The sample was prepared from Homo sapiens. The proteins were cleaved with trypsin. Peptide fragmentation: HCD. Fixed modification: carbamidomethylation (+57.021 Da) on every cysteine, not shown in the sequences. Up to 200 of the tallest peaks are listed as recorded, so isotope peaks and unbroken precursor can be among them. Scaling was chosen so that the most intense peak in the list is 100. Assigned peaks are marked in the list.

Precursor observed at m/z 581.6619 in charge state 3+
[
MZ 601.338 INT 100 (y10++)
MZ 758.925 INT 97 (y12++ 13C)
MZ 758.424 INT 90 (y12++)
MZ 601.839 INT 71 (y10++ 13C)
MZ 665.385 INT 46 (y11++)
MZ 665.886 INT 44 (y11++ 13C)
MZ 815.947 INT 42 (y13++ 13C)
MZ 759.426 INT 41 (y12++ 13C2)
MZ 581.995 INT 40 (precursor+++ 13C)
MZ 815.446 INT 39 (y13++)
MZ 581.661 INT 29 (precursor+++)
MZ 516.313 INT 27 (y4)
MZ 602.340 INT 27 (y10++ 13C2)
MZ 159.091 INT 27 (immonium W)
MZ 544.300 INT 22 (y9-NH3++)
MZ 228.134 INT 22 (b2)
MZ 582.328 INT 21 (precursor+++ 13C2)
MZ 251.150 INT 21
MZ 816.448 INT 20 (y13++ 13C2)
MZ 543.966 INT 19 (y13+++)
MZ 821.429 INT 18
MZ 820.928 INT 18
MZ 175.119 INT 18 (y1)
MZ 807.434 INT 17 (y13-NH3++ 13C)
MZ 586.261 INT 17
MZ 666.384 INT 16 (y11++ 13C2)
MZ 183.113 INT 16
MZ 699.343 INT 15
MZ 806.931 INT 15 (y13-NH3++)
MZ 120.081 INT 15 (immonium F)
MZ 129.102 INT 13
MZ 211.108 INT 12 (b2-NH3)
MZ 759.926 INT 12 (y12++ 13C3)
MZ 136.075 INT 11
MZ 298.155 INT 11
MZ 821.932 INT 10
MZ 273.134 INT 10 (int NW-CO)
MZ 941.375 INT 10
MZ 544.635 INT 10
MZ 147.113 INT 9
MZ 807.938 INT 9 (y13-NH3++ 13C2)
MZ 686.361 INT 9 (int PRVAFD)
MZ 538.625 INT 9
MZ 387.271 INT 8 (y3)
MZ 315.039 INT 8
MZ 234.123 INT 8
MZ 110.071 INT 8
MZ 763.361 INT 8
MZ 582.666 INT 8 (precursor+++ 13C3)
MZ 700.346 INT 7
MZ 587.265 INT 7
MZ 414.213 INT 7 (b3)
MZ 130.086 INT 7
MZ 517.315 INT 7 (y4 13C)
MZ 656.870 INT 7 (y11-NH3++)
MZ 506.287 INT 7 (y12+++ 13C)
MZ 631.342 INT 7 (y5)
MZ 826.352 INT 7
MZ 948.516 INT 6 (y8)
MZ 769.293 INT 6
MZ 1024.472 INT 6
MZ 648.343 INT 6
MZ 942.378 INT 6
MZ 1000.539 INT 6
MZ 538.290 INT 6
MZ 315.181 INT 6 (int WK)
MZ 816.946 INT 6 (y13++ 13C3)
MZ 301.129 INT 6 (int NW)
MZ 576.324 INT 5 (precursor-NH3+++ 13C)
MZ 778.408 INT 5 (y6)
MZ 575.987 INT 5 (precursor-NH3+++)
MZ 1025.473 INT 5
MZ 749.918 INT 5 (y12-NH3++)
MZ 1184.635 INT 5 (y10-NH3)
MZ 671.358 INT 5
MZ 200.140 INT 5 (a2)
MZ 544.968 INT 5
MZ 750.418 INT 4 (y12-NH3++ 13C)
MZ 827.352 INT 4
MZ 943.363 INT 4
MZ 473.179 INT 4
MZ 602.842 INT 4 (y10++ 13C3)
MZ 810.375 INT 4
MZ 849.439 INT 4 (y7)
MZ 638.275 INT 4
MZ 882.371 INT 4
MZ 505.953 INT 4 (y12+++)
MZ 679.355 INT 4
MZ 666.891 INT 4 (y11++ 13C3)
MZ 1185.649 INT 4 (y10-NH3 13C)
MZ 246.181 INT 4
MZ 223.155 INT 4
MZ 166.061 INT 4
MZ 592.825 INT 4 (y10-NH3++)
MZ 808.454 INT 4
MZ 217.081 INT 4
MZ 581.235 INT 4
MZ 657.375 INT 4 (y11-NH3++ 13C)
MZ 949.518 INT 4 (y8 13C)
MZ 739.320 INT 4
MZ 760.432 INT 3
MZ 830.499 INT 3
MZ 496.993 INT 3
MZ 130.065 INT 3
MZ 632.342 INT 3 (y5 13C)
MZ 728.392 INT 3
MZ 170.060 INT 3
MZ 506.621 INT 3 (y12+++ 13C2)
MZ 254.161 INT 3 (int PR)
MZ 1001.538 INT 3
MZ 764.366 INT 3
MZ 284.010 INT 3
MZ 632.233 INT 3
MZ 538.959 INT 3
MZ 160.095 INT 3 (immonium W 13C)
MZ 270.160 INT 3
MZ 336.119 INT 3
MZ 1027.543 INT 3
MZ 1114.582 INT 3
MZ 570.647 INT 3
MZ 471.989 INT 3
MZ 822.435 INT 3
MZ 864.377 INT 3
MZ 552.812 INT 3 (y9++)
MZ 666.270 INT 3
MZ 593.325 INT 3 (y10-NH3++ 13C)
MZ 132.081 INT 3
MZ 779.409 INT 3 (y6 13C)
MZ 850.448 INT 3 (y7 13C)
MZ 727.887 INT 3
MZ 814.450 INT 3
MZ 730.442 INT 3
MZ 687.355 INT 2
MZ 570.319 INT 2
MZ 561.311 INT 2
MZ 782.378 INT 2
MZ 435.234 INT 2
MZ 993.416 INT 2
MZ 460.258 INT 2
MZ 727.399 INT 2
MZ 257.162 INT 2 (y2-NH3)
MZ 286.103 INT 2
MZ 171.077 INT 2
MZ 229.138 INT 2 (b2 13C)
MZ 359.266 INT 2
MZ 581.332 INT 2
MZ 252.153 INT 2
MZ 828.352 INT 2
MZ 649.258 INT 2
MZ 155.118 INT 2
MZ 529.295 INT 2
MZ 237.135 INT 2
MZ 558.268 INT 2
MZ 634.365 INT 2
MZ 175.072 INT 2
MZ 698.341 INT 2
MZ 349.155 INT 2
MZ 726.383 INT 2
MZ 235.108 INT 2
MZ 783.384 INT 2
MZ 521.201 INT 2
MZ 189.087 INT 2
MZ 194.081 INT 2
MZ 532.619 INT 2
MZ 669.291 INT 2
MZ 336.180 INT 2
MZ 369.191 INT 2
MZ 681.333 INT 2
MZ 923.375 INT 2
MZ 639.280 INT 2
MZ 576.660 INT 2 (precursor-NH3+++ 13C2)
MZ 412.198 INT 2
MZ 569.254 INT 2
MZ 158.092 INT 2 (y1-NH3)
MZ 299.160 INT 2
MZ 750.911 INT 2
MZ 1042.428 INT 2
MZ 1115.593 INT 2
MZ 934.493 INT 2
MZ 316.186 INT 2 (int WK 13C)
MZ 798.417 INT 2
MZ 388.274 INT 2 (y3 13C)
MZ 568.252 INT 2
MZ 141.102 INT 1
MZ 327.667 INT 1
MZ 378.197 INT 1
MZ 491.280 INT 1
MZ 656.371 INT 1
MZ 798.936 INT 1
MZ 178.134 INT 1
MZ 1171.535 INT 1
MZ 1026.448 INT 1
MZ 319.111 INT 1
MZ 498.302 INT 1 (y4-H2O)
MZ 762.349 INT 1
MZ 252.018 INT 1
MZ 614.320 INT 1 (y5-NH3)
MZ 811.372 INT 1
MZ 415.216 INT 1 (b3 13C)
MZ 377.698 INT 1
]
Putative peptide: LNWKPRVAFDELVR (prob. 99%)
Elemental formula: C81H127N23O20 | Precursor mass error: +0.6 ppm | Intensity explained: 68% | Protein's organism: Homo sapiens | Observed mass: 1741.964 Da